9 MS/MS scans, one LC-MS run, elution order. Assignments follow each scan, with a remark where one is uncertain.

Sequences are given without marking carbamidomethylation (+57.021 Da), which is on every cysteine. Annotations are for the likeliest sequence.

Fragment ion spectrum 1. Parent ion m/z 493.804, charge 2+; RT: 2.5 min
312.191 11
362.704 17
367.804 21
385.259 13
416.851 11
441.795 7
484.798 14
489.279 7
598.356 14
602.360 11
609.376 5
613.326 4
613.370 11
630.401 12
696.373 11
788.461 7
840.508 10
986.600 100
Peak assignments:
| m/z | ion |
|---|---|
| 602.36 | y5 |
| 385.26 | b4 |
| 613.37 | b6 |
| 840.51 | b8 |
| 362.70 | b7-17^2+ |
| 484.80 | precursor-18^2+ |
| 986.60 | precursor |
Leading candidate: KAGKLDQVK, probability 0.90
Calculated monoisotopic mass: 985.5920 Da | Cleavages seen: 3 of 8 | Species: Brucella abortus

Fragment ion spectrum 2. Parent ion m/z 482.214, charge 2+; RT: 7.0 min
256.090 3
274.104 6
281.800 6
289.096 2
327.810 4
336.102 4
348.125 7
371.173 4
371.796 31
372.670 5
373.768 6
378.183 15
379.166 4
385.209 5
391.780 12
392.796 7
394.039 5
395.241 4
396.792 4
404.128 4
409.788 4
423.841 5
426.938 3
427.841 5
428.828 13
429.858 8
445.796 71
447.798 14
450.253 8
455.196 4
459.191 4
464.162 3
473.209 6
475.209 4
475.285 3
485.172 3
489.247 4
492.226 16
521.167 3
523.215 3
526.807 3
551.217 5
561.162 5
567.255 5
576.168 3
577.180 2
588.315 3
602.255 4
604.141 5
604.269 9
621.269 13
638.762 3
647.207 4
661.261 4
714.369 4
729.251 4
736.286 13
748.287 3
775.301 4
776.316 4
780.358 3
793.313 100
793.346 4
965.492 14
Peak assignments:
| m/z | ion |
|---|---|
| 378.18 | y3 |
| 492.23 | y4 |
| 621.27 | y5 |
| 736.29 | y6 |
| 793.31 | y7 |
| 775.30 | y7-18 |
| 729.25 | b7-17 |
| 473.21 | precursor-18^2+ |
| 404.13 | internal ENC |
Leading candidate: GLGDENCAK, probability 0.99
Calculated monoisotopic mass: 962.4127 Da | Cleavages seen: 5 of 8 | Species: Brucella abortus

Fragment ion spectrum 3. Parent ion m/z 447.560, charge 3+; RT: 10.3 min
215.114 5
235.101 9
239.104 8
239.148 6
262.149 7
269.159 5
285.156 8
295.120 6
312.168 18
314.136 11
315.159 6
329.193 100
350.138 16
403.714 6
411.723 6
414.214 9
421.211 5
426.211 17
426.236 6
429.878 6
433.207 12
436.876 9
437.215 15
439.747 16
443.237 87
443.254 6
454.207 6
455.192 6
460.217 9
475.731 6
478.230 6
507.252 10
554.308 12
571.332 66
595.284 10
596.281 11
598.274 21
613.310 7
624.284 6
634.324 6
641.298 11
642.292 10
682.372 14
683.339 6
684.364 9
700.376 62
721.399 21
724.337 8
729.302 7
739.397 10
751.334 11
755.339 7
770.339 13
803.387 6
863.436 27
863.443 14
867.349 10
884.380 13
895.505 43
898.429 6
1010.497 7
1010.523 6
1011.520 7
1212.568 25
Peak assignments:
| m/z | ion |
|---|---|
| 329.19 | y3 |
| 443.24 | y4 |
| 571.33 | y5 |
| 700.38 | y6 |
| 863.44 | y7 |
| 1010.50 | y8 |
| 1212.57 | y10 |
| 478.23 | b4 |
| 641.30 | b5 |
| 770.34 | b6 |
| 898.43 | b7 |
| 215.11 | y2-17 |
| 312.17 | y3-17 |
| 426.21 | y4-17 |
| 554.31 | y5-17 |
| 682.37 | y6-18 |
| 598.27 | y10-17^2+ |
| 314.14 | b3-17 |
| 460.22 | b4-18 |
| 350.14 | internal SDF |
| 421.21 | internal YEK |
Leading candidate: KSDFYEKNPGR, probability 0.99
Calculated monoisotopic mass: 1339.6521 Da | Cleavages seen: 7 of 10 | Species: Brucella abortus

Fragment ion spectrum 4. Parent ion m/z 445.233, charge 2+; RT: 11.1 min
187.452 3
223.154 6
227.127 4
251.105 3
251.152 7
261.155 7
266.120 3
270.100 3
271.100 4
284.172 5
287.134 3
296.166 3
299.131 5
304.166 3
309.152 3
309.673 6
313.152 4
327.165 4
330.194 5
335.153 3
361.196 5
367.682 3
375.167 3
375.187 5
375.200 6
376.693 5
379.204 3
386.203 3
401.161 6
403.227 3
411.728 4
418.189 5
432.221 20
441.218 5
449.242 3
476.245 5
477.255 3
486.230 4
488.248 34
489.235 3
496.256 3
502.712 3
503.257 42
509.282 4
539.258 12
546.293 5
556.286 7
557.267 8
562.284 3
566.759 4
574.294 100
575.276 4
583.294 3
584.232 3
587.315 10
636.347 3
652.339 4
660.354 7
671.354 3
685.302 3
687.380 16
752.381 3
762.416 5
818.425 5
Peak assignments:
| m/z | ion |
|---|---|
| 261.16 | y3 |
| 375.20 | y4 |
| 432.22 | y5 |
| 503.26 | y6 |
| 574.29 | y7 |
| 687.38 | y8 |
| 818.43 | y9 |
| 486.23 | y6-17 |
| 557.27 | y7-17 |
Leading candidate: AMIAAGNGGK, probability 0.99
Calculated monoisotopic mass: 888.4487 Da | Cleavages seen: 7 of 9 | Species: Brucella abortus

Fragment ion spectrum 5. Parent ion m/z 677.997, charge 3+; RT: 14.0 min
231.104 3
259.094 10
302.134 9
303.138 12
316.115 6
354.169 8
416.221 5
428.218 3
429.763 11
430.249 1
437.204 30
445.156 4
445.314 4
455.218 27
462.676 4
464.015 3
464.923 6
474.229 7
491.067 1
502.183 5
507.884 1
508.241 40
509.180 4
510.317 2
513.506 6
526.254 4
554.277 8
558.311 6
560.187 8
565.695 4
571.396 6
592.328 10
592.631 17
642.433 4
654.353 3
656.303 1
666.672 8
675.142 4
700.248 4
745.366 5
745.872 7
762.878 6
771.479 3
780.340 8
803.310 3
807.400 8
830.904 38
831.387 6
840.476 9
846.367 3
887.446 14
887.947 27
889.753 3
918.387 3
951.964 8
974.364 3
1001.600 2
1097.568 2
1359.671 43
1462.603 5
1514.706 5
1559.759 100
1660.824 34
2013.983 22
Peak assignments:
| m/z | ion |
|---|---|
| 571.40 | y5 |
| 642.43 | y6 |
| 771.48 | y7 |
| 429.76 | y8^2+ |
| 558.31 | y11^2+ |
| 1359.67 | y13 |
| 1559.76 | y15 |
| 1660.82 | y16 |
| 830.90 | y16^2+ |
| 554.28 | y16^3+ |
| 887.45 | y17^2+ |
| 951.96 | y18^2+ |
| 259.09 | b2 |
| 354.17 | b3-18 |
| 455.22 | b4-18 |
| 526.25 | b5-18 |
| 302.13 | internal TAE |
| 316.12 | internal AED |
| 445.16 | internal AEDE |
| 887.95 | y17^2+ isotope |
Leading candidate: EELTAEDEDAASEAKPAKK, probability 0.99
Calculated monoisotopic mass: 2030.9644 Da | Cleavages seen: 10 of 18 | Species: Brucella abortus

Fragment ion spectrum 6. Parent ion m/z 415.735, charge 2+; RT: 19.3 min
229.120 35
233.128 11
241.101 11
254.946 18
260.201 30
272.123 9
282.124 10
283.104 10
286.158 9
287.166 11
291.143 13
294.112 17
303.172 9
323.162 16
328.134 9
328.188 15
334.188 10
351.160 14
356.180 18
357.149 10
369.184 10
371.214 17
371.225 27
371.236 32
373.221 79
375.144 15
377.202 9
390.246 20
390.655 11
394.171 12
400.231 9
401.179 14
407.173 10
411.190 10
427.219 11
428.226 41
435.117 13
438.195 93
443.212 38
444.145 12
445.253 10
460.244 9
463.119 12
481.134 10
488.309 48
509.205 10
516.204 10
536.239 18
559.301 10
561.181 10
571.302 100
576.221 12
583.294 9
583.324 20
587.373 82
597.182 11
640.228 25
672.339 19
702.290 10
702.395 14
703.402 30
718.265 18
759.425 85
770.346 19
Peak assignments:
| m/z | ion |
|---|---|
| 260.20 | y2 |
| 488.31 | y4 |
| 587.37 | y5 |
| 702.40 | y6 |
| 759.43 | y7 |
| 371.23 | y3-18 |
| 371.21 | y7-18^2+ |
| 272.12 | internal GDV |
| 328.19 | internal VVE |
| 443.21 | internal DVVE |
Leading candidate: AGDVVELK, probability 0.99
Calculated monoisotopic mass: 829.4545 Da | Cleavages seen: 5 of 7 | Species: Brucella abortus

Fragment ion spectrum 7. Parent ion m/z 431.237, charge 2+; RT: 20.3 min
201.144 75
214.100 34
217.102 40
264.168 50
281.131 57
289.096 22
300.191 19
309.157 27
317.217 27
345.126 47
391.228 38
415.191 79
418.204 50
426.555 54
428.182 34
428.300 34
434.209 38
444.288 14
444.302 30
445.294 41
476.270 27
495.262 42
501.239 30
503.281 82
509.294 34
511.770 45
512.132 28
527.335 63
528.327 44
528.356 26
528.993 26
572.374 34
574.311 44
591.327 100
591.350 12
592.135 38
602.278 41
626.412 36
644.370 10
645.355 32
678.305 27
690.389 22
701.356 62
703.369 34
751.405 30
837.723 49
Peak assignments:
| m/z | ion |
|---|---|
| 444.29 | y4 |
| 591.33 | y5 |
| 690.39 | y6 |
| 574.31 | y5-17 |
Leading candidate: GNVM(+15.99)VIGR, probability 0.90
Calculated monoisotopic mass: 860.4538 Da | Cleavages seen: 3 of 7 | Species: Brucella abortus

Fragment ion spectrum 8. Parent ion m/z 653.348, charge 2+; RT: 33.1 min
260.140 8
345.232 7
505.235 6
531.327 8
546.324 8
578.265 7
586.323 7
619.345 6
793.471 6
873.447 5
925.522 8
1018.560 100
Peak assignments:
| m/z | ion |
|---|---|
| 546.32 | y5 |
| 1018.56 | y9 |
| 260.14 | a2 |
Leading candidate: TWPEVFEAAKK, probability 0.60

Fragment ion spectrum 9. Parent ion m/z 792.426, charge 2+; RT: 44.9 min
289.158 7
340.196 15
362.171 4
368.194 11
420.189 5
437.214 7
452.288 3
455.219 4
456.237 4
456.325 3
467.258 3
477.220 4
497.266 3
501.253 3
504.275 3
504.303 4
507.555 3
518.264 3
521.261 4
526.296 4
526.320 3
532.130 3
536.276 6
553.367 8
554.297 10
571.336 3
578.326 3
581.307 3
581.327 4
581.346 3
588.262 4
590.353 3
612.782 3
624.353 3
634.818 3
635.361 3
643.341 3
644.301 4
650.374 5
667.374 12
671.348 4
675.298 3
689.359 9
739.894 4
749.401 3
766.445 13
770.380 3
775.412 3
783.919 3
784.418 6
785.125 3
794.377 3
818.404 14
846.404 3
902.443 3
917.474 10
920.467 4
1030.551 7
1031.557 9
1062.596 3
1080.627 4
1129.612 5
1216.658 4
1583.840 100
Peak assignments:
| m/z | ion |
|---|---|
| 289.16 | y2 |
| 689.36 | y6 |
| 818.40 | y7 |
| 917.47 | y8 |
| 1030.55 | y9 |
| 1129.61 | y10 |
| 1216.66 | y11 |
| 368.19 | b5 |
| 455.22 | b6 |
| 554.30 | b7 |
| 667.37 | b8 |
| 766.45 | b9 |
| 671.35 | y6-18 |
| 437.21 | b6-18 |
| 536.28 | b7-18 |
| 340.20 | a5 |
| 526.30 | a7 |
| 783.92 | precursor-17^2+ |
| 1583.84 | precursor |
| 1031.56 | y9 isotope |
Leading candidate: GPGGVSVIVEALTDNR, probability 0.90
Calculated monoisotopic mass: 1582.8315 Da | Cleavages seen: 7 of 15 | Species: Brucella abortus

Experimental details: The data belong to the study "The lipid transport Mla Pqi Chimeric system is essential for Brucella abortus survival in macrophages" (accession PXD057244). The material is from Brucella abortus. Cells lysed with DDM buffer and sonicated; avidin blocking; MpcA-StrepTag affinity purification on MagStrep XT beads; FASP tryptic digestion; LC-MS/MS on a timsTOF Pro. The protease here was trypsin. The experiment used timsTOF Pro as its mass spectrometer.